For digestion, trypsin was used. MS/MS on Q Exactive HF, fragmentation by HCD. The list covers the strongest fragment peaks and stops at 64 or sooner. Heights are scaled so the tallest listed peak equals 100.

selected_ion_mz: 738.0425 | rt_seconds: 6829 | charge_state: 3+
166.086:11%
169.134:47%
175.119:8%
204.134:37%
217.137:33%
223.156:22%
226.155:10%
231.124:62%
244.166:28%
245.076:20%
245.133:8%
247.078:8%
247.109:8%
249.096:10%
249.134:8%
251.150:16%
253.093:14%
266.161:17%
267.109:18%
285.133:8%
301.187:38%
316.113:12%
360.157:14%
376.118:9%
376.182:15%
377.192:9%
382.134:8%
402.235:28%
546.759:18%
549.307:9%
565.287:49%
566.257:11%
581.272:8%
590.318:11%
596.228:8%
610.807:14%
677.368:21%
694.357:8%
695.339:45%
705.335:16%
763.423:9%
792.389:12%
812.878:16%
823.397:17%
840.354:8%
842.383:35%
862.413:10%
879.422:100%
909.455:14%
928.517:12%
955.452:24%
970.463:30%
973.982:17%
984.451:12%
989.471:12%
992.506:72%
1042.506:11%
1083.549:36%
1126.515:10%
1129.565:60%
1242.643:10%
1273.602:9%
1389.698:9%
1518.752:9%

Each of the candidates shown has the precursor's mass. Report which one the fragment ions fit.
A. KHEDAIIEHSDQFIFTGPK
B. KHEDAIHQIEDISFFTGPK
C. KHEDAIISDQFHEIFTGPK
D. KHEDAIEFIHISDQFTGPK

Candidate D, KHEDAIEFIHISDQFTGPK. Count the b and y ions that match: 11 for A, 11 for B, 11 for C and 22 for D.

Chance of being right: 99%
Peak labels:
  244.17 y2
  301.19 y3
  402.24 y4
  549.31 y5
  677.37 y6
  792.39 y7
  879.42 y8
  992.51 y9
  1129.57 y10
  565.29 y10++
  1242.64 y11
  1518.75 y13
  909.46 y16++
  973.98 y17++
  1042.51 y18++
  695.34 y18+++
  266.16 b2
  581.27 b5
  694.36 b6
  823.40 b7
  970.46 b8
  1083.55 b9
  610.81 b10++
  226.16 y2-H2O
  249.13 b2-NH3
  377.19 b3-H2O
  223.16 IH-CO internal
  245.08 ED internal
  251.15 IH internal
  267.11 HE internal
  316.11 EDA internal
  382.13 HED internal